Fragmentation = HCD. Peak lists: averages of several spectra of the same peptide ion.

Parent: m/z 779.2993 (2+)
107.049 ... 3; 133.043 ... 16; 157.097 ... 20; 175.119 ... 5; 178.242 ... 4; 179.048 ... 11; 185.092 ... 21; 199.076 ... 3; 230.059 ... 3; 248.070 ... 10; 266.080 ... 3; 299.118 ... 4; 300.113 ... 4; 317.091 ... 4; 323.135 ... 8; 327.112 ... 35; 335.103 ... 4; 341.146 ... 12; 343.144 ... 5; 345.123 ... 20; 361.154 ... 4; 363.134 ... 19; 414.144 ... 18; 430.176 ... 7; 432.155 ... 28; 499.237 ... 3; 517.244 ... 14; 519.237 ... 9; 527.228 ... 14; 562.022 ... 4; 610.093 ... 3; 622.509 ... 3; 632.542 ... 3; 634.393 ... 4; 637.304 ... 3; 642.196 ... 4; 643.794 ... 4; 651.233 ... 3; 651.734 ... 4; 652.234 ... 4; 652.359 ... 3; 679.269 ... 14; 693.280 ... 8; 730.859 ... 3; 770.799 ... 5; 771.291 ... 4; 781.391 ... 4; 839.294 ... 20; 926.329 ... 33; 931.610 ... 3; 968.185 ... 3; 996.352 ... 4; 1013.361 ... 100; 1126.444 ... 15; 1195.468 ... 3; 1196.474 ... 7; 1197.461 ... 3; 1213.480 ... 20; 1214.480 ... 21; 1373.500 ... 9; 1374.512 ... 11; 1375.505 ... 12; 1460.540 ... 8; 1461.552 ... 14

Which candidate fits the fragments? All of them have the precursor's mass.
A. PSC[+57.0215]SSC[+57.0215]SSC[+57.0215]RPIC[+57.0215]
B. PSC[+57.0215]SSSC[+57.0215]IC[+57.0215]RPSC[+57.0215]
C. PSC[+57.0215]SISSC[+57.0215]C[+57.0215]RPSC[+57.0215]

C: PSC[+57.0215]SISSC[+57.0215]C[+57.0215]RPSC[+57.0215]. Ion matches (b and y): 8 for A, 13 for B and 16 for C.

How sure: 99%
Ion assignments:
| m/z | ion |
|---|---|
| 1013.361 | y8 |
| 327.112 | b3-18 |
| 926.329 | y7 |
| 432.155 | b4 |
| 185.092 | b2 |
| 1214.480 | y10+i |
| 345.123 | b3 |
| 1213.480 | y10 |
| 839.294 | y6 |
| 157.097 | a2 |
| 363.134 | y3 |
| 414.144 | b4-18 |
| 133.043 | imm(C(cam)) |
| 1126.444 | y9 |
| 527.228 | b5-18 |
| 1461.552 | y12+i |
| 679.269 | y5 |
| 1375.505 | y11+2i |
| 179.048 | y1 |
| 1374.512 | y11+i |
| 248.070 | y2-18 |
| 519.237 | y4 |
| 1373.500 | y11 |
| 1460.540 | y12 |
| 343.144 | int C[+57.0215]SI-18 |
| 317.091 | int SC[+57.0215]S-18 |
| 335.103 | int SC[+57.0215]S |
| 361.154 | int C[+57.0215]SI |
| 266.080 | y2 |
| 1195.468 | b10 |